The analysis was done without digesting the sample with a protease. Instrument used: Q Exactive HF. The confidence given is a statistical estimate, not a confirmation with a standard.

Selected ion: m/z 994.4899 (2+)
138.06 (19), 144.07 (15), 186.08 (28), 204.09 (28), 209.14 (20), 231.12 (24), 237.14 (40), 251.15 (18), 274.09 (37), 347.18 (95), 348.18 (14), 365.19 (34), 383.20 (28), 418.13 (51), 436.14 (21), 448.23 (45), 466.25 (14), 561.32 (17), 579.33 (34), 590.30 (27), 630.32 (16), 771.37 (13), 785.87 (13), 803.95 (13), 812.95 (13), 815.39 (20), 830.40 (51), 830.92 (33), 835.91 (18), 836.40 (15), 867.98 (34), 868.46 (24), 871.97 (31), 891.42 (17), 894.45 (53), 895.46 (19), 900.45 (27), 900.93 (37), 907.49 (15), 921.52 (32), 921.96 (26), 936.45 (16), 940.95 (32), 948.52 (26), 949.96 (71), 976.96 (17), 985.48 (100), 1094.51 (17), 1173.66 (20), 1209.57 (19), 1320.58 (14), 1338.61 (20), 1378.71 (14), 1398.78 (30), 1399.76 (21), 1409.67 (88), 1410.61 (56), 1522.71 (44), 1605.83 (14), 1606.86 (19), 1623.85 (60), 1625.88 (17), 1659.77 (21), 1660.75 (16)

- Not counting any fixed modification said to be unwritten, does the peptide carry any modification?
  The answer is no.

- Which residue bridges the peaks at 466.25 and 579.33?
  The gap is 113.08, which matches leucine or isoleucine (L/I), residue mass 113.08.

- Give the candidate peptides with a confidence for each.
  1. EAKHIAEEADRKYEEVA (99%)

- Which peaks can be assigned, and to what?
  - 985.48: precursor-H2O 2+
- 1409.67: y12
- 949.96: b16 2+
- 894.45: y15 2+
- 830.40: y14 2+
- 448.23: b4-H2O
- 1522.71: y13
- 579.33: b5
- 940.95: b16-H2O 2+
- 1659.77: y14
- 1338.61: y11
- 1209.57: y10
- 835.91: b14 2+
- 891.42: b8-NH3
- 561.32: b5-H2O
- 1094.51: b10
- 466.25: b4
- 1378.71: b12
Probably co-isolated: HVQPQPQPKPQVQLHVQ (2+, m/z 994.55): b2 237.14, b3 365.19, y3 383.20, b5 590.30, y8 948.52, y10 1173.66, y12 1398.78